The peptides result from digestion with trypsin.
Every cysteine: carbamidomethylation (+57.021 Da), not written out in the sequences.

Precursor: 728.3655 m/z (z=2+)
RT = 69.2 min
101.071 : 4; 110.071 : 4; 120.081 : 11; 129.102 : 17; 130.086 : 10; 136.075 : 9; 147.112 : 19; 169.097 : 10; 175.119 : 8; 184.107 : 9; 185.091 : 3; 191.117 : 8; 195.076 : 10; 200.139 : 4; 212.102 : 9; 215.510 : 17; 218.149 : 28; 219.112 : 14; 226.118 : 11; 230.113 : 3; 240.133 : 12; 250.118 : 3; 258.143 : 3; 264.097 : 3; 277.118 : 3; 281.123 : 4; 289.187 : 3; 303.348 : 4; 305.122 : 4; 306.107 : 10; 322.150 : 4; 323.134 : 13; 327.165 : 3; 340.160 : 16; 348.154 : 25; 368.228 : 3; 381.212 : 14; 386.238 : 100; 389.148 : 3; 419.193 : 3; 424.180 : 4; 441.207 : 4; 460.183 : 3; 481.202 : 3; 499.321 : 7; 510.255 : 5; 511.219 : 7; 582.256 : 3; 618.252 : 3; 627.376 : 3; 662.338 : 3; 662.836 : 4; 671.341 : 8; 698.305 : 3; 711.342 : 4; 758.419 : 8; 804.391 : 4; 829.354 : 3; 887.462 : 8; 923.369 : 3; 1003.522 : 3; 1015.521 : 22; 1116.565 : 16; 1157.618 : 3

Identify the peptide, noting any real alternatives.
NPQTGAEMQIPAAK
Confidence: firm

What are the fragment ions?
101.071 (imm. Q) | 129.102 (y1-H2O) | 130.086 (y1-NH3) | 147.112 (y1) | 169.097 (PA internal) | 184.107 (a2) | 195.076 (b2-NH3) | 200.139 (y2-H2O) | 212.102 (b2) | 218.149 (y2) | 226.118 (PQ internal) | 230.113 (QT internal) | 240.133 (PAA internal) | 289.187 (y3) | 322.150 (b3-H2O) | 323.134 (b3-NH3) | 327.165 (PQT internal) | 340.160 (b3) | 368.228 (y4-H2O) | 386.238 (y4) | 389.148 (EMQ internal) | 424.180 (b4-NH3) | 441.207 (b4) | 460.183 (AEMQ internal) | 481.202 (b5-NH3) | 499.321 (y5) | 627.376 (y6) | 662.338 (y13-H2O^2+) | 662.836 (y13-H2O^2+ isotope) | 671.341 (y13^2+) | 698.305 (b7) | 758.419 (y7) | 829.354 (b8) | 887.462 (y8) | 1015.521 (y10) | 1116.565 (y11)

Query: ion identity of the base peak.
m/z 386.238: y4, the last 4 residues (PAAK), charge 1+.

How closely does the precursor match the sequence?
The calculated m/z comes out at 728.3667, for an error of -1.6 ppm.